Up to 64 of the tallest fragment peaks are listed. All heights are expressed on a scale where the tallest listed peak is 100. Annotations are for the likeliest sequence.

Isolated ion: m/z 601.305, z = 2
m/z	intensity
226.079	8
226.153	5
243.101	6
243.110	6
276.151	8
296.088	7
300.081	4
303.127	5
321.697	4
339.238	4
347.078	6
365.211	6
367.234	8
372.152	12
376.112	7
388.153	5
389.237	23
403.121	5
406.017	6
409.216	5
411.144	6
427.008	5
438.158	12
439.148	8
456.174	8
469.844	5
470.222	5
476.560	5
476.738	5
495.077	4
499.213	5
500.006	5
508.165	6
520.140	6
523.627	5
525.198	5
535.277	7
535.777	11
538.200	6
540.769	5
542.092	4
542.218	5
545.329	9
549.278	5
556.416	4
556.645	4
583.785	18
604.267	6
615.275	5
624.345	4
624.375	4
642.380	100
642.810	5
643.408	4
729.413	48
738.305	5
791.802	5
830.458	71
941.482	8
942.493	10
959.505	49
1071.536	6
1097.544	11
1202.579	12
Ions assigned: 276.151: y2, 389.237: y3, 545.329: y5, 642.380: y6, 321.697: y6^2, 729.413: y7, 365.211: y7^2, 830.458: y8, 959.505: y9, 243.110: b2, 372.152: b3, 624.375: y6-H2O, 941.482: y9-H2O, 942.493: y9-NH3, 535.277: y10-H2O^2, 535.777: y10-NH3^2, 226.079: b2-NH3, 456.174: b4-NH3, 542.218: b5-H2O, 367.234: PGVL internal
Best match: NQETSPGVLEK [99%]
Chemical formula: C50H84N14O20; Matched intensity: 61%; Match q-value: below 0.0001; Order not shown by the fragments: N1-Q2, G7-V8, E10-K11

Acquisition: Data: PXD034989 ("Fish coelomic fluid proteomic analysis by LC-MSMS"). The protease here was trypsin. The instrument was timsTOF Pro.